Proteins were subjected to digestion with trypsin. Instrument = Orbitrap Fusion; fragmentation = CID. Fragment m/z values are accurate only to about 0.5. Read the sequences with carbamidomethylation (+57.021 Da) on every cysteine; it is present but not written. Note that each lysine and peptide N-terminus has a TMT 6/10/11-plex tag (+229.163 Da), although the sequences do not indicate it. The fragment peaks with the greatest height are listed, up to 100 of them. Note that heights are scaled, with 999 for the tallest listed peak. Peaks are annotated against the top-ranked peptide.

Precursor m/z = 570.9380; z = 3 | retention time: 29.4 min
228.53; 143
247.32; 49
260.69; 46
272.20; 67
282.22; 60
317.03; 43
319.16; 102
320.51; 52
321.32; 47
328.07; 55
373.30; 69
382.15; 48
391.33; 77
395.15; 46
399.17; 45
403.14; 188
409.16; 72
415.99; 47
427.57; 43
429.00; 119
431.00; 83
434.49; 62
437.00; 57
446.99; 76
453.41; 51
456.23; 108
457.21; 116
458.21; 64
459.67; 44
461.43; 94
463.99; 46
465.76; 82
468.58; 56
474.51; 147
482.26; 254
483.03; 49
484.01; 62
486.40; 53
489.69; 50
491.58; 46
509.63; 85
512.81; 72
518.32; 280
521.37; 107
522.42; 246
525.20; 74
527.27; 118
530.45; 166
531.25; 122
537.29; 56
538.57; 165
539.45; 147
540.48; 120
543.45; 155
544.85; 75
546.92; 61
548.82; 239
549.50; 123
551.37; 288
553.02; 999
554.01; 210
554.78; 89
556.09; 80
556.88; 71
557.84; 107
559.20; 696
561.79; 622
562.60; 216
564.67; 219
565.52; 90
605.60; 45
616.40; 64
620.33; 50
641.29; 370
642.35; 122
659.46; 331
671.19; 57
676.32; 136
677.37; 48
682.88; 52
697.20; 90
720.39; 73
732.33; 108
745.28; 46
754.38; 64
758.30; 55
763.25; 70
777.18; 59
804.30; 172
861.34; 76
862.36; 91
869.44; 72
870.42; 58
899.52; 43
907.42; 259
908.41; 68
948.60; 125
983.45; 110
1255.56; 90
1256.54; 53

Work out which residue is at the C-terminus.
Arginine, symbol R.

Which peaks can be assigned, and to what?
{"319.16": "y3", "403.14": "y7++", "456.23": "y4", "465.76": "y14+++ or y9-H2O++", "518.32": "y10++", "641.29": "y6", "642.35": "y6 isotope", "676.32": "b5", "677.37": "b5 isotope", "804.30": "y7", "861.34": "y8", "907.42": "b8", "908.41": "b8 isotope", "1255.56": "b11", "1256.54": "b11 isotope"}

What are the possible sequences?
SGSSQSSGYGQHGSR (confident, 99%)

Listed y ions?
y3, y4, y6, y7, y8 and y10.

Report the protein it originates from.
Filaggrin-2 (FLG2, Q5D862), residues 623 to 637.

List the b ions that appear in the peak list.
b5, b8 and b11.

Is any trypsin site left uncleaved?
It has none.